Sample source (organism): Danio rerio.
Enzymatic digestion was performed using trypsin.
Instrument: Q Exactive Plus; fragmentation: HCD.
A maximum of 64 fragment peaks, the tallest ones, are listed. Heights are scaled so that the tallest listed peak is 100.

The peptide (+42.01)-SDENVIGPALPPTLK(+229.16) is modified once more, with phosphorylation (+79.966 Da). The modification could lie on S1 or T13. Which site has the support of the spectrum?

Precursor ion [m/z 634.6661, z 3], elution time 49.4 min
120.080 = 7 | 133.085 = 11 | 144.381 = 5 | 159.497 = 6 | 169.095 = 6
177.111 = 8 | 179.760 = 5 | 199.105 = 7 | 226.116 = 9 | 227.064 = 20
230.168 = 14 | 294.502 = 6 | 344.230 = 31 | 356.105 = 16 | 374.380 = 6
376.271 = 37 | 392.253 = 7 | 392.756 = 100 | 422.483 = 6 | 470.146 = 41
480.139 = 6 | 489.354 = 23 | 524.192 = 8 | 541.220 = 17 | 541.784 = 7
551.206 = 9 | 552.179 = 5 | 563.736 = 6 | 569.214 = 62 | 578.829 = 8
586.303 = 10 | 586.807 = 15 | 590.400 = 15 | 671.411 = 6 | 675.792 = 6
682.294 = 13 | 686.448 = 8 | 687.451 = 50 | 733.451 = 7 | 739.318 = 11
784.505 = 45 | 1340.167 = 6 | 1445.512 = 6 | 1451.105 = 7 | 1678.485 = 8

The site turns out to be S1: (+42.01)-S(+79.97)DENVIGPALPPTLK(+229.16). The signal assigned to y5++ at 392.756, y4 at 687.451 and y5 at 784.505 is compatible with S1 and not with T13.

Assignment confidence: 0.99
Annotation: 392.76 y5++, 569.21 b5-H3PO4, 687.45 y4, 784.51 y5, 470.15 b4-H3PO4, 376.27 y1, 344.23 y4++, 489.35 y2, 227.06 b2-H3PO4, 356.11 b3-H3PO4, 590.40 y3, 230.17 tag ion, 682.29 b6-H3PO4, 739.32 b7-H3PO4, 226.12 internal-GPA, 199.11 internal-PT, 169.10 internal-PA